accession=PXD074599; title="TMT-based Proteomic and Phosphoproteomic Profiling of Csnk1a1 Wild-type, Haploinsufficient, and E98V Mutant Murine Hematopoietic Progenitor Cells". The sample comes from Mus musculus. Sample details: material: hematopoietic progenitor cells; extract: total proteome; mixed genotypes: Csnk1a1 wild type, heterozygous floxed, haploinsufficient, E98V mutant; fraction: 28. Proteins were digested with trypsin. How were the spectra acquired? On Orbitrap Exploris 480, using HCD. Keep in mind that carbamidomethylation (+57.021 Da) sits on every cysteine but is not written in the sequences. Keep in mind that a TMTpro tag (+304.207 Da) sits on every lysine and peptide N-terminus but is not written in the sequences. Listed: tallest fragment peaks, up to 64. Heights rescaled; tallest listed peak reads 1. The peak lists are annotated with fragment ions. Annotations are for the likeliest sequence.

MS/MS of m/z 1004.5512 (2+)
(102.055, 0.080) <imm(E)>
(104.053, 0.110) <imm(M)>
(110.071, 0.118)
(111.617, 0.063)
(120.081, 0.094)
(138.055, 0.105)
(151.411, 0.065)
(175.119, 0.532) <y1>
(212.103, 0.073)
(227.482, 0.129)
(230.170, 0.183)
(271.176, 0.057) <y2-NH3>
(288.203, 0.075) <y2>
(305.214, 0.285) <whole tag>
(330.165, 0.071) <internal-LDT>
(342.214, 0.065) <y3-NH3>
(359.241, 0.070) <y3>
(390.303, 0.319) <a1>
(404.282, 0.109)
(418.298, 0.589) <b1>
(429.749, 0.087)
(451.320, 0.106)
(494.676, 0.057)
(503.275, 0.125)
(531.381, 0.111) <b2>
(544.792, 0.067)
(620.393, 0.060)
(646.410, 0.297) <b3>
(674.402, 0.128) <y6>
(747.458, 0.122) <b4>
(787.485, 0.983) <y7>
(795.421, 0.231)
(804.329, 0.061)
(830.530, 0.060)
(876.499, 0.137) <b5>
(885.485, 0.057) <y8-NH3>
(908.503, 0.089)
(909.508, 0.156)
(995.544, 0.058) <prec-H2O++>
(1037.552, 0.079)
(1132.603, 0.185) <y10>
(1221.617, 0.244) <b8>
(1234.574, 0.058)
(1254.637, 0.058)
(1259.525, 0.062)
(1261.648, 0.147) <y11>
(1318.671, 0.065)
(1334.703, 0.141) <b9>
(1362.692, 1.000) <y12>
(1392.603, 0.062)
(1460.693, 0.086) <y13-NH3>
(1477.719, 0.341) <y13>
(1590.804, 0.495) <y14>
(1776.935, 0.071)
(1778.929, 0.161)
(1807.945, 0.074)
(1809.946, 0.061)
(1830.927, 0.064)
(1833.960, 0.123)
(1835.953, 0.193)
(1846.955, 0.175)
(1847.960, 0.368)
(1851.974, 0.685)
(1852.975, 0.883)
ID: LLDTEETDLMLAALR
How sure: confident, 99%
Modifications: only the fixed ones | Calculated mass: 2007.0883 Da | Intensity explained: 56% | Bond coverage: 10 of 14 | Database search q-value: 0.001 | Source protein: Protein unc-45 homolog A (Unc45a, Q99KD5) | Location: 203-217 | Organism: Mus musculus | Order not shown by the fragments: E6-D8, M10-A12